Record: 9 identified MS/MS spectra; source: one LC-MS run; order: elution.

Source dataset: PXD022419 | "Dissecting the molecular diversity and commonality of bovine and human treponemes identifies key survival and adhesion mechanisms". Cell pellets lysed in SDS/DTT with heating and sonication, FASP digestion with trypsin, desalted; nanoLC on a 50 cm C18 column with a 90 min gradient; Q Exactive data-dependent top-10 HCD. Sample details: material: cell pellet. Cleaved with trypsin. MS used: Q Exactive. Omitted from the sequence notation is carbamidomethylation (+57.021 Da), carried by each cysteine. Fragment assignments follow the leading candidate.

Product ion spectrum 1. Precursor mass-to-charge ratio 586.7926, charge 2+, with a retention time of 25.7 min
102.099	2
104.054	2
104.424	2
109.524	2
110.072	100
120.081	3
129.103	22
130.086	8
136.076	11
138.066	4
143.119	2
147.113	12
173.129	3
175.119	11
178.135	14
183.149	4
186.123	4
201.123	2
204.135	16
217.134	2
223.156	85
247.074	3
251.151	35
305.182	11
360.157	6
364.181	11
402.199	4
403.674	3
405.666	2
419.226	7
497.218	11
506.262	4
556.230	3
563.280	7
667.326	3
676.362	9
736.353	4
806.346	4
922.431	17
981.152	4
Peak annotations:
- immonium M, 104.05
- immonium H, 110.07
- y1-H2O, 129.10
- y1-NH3, 130.09
- y1, 147.11
- y2-H2O, 186.12
- y2, 204.14
- a2, 223.16
- internal MD, 247.07
- b2, 251.15
- y3, 305.18
- internal IMD, 360.16
- b3-H2O, 364.18
- y4-NH3, 402.20
- y4, 419.23
- b4, 497.22
- y5, 506.26
- y6, 563.28
- b6, 667.33
- y7, 676.36
- y9, 922.43
Possible sequences:
#1 HIMDIGSNTGK (very strong, 99%)
Measured neutral mass: 1171.571 Da
Residues whose order the peaks leave open: H1-I2, M3-D4

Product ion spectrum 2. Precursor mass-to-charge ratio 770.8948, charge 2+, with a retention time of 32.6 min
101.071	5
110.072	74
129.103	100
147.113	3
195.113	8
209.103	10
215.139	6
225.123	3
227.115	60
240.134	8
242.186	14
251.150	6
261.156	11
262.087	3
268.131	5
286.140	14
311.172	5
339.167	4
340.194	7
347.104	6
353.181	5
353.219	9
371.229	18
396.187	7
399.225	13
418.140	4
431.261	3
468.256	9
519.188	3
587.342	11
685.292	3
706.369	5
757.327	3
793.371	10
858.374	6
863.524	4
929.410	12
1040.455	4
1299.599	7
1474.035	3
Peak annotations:
- immonium Q, 101.07
- immonium H, 110.07
- y2-H2O, 209.10
- y2, 227.12
- b2, 242.19
- internal IH, 251.15
- internal TC, 262.09
- y3, 340.19
- internal CEG, 347.10
- b3-H2O, 353.22
- b3, 371.23
- internal CEGA, 418.14
- y5, 468.26
- y7, 757.33
- y8, 858.37
- y9, 929.41
- y10-NH3, 1040.46
- y12, 1299.60
Possible sequences:
#1 IKELQATCEGAIHA (very strong, 99%)
Measured neutral mass: 1539.775 Da
Residues whose order the peaks leave open: I1-K2, L4-Q5, C8-E9, G10-A11, H13-A14

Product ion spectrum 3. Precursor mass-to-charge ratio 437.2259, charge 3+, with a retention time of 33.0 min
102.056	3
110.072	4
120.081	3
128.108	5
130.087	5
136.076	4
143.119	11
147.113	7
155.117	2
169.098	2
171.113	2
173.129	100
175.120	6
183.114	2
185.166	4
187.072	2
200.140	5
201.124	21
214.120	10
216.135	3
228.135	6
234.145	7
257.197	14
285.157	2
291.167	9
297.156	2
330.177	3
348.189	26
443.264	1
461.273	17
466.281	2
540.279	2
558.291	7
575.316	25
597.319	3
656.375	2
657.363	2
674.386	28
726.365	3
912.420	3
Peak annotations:
- immonium E, 102.06
- immonium Y, 136.08
- a2, 143.12
- b2, 171.11
- y1, 175.12
- y3, 466.28
- y4, 597.32
- y5, 726.37
- y7, 912.42
Possible sequences:
#1 GIINGEEMYKR (strong, 90%)
Measured neutral mass: 1308.656 Da
Residues whose order the peaks leave open: G1-I2, I3-N4, G5-E6, Y9-K10

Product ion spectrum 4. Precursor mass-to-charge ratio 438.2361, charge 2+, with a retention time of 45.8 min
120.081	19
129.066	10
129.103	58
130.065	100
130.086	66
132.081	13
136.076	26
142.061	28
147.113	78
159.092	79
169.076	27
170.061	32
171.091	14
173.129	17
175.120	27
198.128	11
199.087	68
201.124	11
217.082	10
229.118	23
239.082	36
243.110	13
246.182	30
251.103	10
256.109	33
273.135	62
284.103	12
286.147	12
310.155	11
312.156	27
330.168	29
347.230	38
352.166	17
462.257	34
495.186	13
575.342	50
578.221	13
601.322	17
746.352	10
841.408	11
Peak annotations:
- y1-H2O, 129.10
- y1-NH3, 130.09
- y1, 147.11
- immonium W, 159.09
- y2, 246.18
- a2, 273.14
- b2-NH3, 284.10
- internal LDT-H2O, 312.16
- internal LDT, 330.17
- y3, 347.23
- y4, 462.26
- y5, 575.34
Possible sequences:
#1 NWLDTVK (very strong, 99%)
Measured neutral mass: 874.458 Da
Residues whose order the peaks leave open: N1-W2

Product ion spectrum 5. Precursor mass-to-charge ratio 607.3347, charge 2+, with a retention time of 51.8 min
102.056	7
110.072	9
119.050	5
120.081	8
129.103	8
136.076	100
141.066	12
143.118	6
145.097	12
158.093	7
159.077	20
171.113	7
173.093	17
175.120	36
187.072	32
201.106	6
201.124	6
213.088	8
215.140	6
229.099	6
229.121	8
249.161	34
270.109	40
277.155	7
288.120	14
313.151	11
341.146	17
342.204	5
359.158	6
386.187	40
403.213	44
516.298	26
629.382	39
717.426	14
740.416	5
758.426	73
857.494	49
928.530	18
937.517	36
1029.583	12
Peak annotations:
- immonium Y, 136.08
- y1-NH3, 158.09
- y1, 175.12
- a2, 249.16
- b2, 277.16
- y6, 717.43
- y8, 937.52
Possible sequences:
#1 YLGYTLQSLR (strong, 90%)
Measured neutral mass: 1212.655 Da
Residues whose order the peaks leave open: Y1-L2, G3-Y4, T5-L9
Another precursor seems to contribute: GETAVELLPMR/2 at m/z 608.33, with b2 187.07, b3 288.12, b4 359.16, y3 403.21, y4 516.30, y5 629.38, y6 758.43, y7 857.49, y8 928.53, y9 1029.58

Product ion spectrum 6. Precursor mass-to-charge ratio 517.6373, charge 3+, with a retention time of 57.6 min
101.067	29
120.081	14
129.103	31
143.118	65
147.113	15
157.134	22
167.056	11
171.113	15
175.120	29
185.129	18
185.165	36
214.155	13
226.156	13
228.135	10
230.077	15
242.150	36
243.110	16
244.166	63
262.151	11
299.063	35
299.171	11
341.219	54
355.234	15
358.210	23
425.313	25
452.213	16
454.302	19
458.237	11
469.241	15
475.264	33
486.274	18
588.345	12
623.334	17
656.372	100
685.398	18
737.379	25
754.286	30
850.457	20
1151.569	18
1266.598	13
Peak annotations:
- y1-H2O, 129.10
- y1, 147.11
- a2, 185.17
- y2-H2O, 226.16
- y2, 244.17
- internal GIQ, 299.17
- b3, 341.22
- internal LQL, 355.23
- y3, 358.21
- b4, 454.30
- y4-NH3, 469.24
- y6, 656.37
Possible sequences:
#1 VLQLLNDVGIQNPK (very strong, 99%)
Measured neutral mass: 1549.890 Da
Residues whose order the peaks leave open: V1-Q3, L5-V8, G9-Q11

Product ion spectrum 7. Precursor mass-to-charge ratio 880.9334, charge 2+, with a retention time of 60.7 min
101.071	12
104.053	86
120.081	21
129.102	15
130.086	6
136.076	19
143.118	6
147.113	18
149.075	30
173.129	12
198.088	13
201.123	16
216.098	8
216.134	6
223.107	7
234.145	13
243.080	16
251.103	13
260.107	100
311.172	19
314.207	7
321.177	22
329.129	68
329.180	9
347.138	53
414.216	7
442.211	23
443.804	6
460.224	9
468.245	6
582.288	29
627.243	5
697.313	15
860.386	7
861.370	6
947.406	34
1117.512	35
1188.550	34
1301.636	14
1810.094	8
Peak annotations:
- immonium Q, 101.07
- immonium M, 104.05
- immonium F, 120.08
- y1-H2O, 129.10
- y1-NH3, 130.09
- immonium Y, 136.08
- y1, 147.11
- internal SL-CO, 173.13
- internal QS-H2O, 198.09
- internal SL, 201.12
- internal QS, 216.10
- y2-H2O, 216.13
- internal SY-CO, 223.11
- y2, 234.15
- b2-NH3, 243.08
- internal SY, 251.10
- b2, 260.11
- internal QSL-H2O, 311.17
- internal SLI, 314.21
- y3, 321.18
- b3-H2O, 329.13
- internal QSL, 329.18
- b3, 347.14
- b4-H2O, 442.21
- b4, 460.22
- y4, 468.25
- y5, 582.29
- y6, 697.31
- y7, 860.39
- y8, 947.41
- y10, 1117.51
- y11, 1188.55
- y12, 1301.64
Possible sequences:
#1 MQSLIAGISYDNFSSK (very strong, 99%)
Measured neutral mass: 1759.852 Da
Residues whose order the peaks leave open: M1-Q2, G7-I8

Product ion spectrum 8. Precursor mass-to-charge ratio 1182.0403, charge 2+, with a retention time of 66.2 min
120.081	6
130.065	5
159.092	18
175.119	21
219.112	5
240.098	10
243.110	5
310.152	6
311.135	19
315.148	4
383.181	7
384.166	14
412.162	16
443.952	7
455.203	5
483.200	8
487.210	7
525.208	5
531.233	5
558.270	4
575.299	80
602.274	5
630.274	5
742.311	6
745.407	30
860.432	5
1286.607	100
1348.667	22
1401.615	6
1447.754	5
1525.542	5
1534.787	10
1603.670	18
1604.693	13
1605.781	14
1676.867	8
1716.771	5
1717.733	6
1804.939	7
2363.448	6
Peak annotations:
- immonium F, 120.08
- immonium W, 159.09
- y1, 175.12
- internal AF, 219.11
- b3, 243.11
- internal GWA, 315.15
- b4-NH3, 412.16
- b5-NH3, 483.20
- y5-NH3, 558.27
- y5, 575.30
- b6-NH3, 630.27
- y7, 745.41
- y8, 860.43
- y12, 1286.61
- y13, 1401.62
- y15, 1603.67
- y16, 1716.77
Possible sequences:
#1 ANGWAFISDDPAEEDAVPTAMR (strong, 90%)
Measured neutral mass: 2362.066 Da
Residues whose order the peaks leave open: A1-G3, W4-F6, S8-D9, P11-E14, A16-V17, P18-M21

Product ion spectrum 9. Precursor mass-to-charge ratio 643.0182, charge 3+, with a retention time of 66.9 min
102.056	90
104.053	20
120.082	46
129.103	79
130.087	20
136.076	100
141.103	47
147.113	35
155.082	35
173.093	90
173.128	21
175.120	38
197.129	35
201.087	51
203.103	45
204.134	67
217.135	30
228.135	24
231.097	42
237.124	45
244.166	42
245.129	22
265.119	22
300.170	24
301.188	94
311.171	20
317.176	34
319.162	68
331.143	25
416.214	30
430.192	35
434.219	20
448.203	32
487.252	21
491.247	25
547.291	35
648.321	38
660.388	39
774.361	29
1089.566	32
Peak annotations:
- immonium E, 102.06
- immonium M, 104.05
- y1, 175.12
- a2, 203.10
- b2, 231.10
- y3, 434.22
- y5, 660.39
- y10, 1089.57
Possible sequences:
#1 TENPVILAGGTDVLIQMR (strong, 90%)
Measured neutral mass: 1926.033 Da
Residues whose order the peaks leave open: T1-E2, N3-A8, G9-V13, Q16-M17